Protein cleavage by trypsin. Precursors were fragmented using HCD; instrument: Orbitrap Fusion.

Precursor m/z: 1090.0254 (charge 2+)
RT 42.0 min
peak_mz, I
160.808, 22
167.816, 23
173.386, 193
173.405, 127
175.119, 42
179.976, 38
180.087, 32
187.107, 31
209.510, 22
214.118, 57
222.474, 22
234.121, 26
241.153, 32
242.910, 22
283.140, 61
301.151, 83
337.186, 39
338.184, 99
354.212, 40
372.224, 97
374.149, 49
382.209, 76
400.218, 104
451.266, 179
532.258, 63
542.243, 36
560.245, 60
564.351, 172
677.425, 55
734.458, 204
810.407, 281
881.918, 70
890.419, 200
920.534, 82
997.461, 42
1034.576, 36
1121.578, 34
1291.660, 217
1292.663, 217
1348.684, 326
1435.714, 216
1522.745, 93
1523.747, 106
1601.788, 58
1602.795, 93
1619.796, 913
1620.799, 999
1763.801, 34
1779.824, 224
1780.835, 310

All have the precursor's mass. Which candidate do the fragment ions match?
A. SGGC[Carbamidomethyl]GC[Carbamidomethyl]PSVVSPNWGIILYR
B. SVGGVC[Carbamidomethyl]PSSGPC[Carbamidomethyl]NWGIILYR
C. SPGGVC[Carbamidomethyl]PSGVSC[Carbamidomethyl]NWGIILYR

Best fit: B

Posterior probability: 0.99
Fragment annotation: y1 (175.119), b2 (187.107), int(VGG) (214.118), b4-H2O (283.140), b4 (301.151), y2 (338.184), a5 (372.224), int(GGVC[Carbamidomethyl]) (374.149), b5-H2O (382.209), b5 (400.218), y3 (451.266), a6 (532.258), b6-H2O (542.243), b6 (560.245), y4 (564.351), y6 (734.458), y14^2+ (810.407), y15^2+ (890.419), y7 (920.534), y8 (1034.576), y10 (1291.660), y10 M+1 (1292.663), y11 (1348.684), y12 (1435.714), y13 (1522.745), y13 M+1 (1523.747), y14-H2O (1601.788), y14-H2O M+1 (1602.795), y14 (1619.796), y14 M+1 (1620.799), y15 (1779.824), y15 M+1 (1780.835)